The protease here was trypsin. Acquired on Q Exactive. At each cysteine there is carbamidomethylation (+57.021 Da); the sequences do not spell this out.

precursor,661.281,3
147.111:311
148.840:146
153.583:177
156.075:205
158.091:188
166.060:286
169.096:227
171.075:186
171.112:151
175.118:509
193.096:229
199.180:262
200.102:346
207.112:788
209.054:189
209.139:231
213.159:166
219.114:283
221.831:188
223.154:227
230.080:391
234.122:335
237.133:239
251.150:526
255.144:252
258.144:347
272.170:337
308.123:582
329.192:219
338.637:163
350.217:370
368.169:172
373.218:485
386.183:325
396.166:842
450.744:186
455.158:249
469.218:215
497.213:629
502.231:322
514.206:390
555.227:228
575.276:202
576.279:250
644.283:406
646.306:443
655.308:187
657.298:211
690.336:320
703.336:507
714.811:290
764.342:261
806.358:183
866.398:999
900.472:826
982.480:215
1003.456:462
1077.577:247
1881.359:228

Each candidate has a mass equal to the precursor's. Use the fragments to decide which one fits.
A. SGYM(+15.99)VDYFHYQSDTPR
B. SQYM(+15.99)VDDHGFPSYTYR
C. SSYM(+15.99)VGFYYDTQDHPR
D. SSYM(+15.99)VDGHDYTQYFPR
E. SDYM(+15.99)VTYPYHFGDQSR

(A)

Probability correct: 0.99
Explained peaks: 158.091 y_1-NH3; 175.118 y_1; 255.144 y_2-NH3; 272.170 y_2; 308.123 b_3; 373.218 y_3; 455.158 b_4; 502.231 y_8^2; 575.276 y_5; 657.298 y_10^2; 703.336 y_6; 714.811 y_11^2; 764.342 y_12^2; 866.398 y_7; 1003.456 y_8